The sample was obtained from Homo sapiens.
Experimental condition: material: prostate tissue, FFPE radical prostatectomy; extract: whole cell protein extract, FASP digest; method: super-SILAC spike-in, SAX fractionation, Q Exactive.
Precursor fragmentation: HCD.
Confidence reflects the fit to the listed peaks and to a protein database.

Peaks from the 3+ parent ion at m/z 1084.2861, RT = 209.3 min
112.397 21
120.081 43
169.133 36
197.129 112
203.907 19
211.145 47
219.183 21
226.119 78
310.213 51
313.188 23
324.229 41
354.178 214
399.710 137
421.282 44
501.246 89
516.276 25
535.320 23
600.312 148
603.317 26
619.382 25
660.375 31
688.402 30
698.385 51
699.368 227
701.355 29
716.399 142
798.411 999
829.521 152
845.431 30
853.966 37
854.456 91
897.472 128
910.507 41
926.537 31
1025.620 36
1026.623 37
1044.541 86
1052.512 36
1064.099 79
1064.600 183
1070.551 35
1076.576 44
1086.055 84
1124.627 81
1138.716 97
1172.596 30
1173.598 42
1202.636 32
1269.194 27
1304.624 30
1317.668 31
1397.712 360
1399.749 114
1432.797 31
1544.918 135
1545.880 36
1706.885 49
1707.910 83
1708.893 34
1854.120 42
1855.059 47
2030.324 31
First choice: FSSAPLIPLPTPPIIPVLPQQFVPPTNVRD
Certainty: strong
Modifications: none
Calculated monoisotopic mass: 3249.8166 Da
Error: +6.1 ppm
Explained intensity: 74%
Bonds covered: 12 of 29
From protein: Epithelial splicing regulatory protein 1 (ESRP1, Q6NXG1)
Species: Homo sapiens
Observed mass: 3249.836 Da
Order not fixed by the main ion series: F1-L6, P8-L9, P10-T11, P12-I14, P16-L18, P19-Q20, P25-D30
Peak assignments:
  120.081 imm(F)
  169.133 int(PV-CO)
  197.129 int(PV)
  211.145 int(PL)
  226.119 int(PQ)
  310.213 int(IPV)
  324.229 int(PLI)
  354.178 int(PQQ)
  399.710 y7++
  421.282 int(PLIP)
  501.246 int(PQQF)
  535.320 int(PVLPQ)
  600.312 int(PQQFV)
  603.317 b6
  619.382 int(PTPPII)
  688.402 a7
  698.385 b7-H2O
  699.368 y12++
  701.355 y6
  716.399 b7
  798.411 y7
  853.966 y15++
  897.472 y8
  910.507 y16++
  926.537 b9
  1044.541 y9
  1064.099 y19++
  1064.600 y19++ iso1
  1124.627 b11
  1172.596 y10
  1173.598 y10 iso1
  1397.712 y12
  1544.918 b15
  1854.120 b18